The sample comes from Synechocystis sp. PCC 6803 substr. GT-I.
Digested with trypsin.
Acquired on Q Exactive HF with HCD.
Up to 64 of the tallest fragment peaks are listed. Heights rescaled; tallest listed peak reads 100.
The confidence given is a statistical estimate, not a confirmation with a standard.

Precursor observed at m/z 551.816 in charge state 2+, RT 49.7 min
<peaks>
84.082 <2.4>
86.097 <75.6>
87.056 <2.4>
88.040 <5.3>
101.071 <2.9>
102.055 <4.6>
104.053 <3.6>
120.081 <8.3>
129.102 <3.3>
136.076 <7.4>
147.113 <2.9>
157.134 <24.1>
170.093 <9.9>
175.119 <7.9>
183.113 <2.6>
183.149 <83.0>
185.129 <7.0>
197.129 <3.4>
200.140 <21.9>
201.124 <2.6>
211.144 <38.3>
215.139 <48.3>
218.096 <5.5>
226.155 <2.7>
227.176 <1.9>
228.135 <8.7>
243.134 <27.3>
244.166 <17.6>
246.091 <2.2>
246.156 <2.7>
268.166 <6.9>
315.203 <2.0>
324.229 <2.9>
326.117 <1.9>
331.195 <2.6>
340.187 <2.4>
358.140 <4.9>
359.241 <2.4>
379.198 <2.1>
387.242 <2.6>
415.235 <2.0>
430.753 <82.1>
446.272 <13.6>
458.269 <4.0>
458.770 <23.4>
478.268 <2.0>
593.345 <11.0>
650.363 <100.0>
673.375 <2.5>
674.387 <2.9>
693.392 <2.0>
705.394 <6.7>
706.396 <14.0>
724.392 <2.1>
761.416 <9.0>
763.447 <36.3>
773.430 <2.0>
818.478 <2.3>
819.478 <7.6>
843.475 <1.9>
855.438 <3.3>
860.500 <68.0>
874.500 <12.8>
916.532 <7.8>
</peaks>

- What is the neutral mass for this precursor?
  1101.617 Da; that is (m/z − 1.00728) times 2.

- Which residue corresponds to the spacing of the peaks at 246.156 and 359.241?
  Taking the difference yields 113.085, in agreement with leucine or isoleucine (L/I), residue mass 113.084.

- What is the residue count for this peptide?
  A total of 10 residues.

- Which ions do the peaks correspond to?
  175.119: y_1; 246.156: y_2; 359.241: y_3; 446.272: y_4; 593.345: y_5; 650.363: y_6; 763.447: y_7; 860.500: y_8; 430.753: y_8++; 243.134: b_2; 340.187: b_3; 843.475: y_8-NH3; 215.139: a_2; 183.113: internal SL-H2O; 183.149: internal PL-CO; 201.124: internal SL; 211.144: internal PL; 268.166: internal PLG; 415.235: internal PLGF; 86.097: imm(L/I); 102.055: imm(E); 120.081: imm(F)

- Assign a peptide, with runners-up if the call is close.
  * LEPLGFSLAR [0.99]
Probable co-eluting peptide: ALPLLNYAPK (2+), giving 147.113: y_1; 185.129: b_2; 244.166: y_2; 315.203: y_3; 478.268: y_4; 705.394: y_6; 818.478: y_7